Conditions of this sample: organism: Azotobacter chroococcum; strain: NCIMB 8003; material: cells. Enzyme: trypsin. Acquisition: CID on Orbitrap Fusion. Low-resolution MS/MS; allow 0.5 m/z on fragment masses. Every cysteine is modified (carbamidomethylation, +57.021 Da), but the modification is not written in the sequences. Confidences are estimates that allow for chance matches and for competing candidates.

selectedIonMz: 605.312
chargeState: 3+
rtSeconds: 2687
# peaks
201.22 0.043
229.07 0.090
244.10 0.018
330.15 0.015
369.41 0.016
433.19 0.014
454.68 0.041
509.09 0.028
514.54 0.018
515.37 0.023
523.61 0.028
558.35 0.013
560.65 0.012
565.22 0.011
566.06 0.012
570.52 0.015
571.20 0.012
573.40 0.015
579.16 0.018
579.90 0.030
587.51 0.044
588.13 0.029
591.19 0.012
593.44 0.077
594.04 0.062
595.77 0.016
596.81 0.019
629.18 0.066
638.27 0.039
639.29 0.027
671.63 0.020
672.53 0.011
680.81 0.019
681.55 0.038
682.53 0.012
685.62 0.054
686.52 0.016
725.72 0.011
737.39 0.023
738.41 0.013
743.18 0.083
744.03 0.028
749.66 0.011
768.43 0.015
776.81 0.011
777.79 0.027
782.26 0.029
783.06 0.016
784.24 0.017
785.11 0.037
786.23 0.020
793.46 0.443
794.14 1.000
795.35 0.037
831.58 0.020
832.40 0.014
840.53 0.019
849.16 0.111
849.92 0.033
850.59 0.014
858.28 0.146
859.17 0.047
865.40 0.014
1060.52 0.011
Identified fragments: 509.09 is y4 | 638.27 is y5 | 737.39 is y6 | 685.62 is y12^2 | 743.18 is y13^2 | 793.46 is y14^2 | 858.28 is y15^2 | 229.07 is b2 | 849.16 is y15-H2O^2 | 201.22 is a2 | 738.41 is y6+i
Putative IDs:
1) VETDLVEYGAVEQHPK (very strong)
Formula: C80H124N20O28
Bond coverage: 7 of 15
Residues the ladder does not order: L5-A10, Q13-K16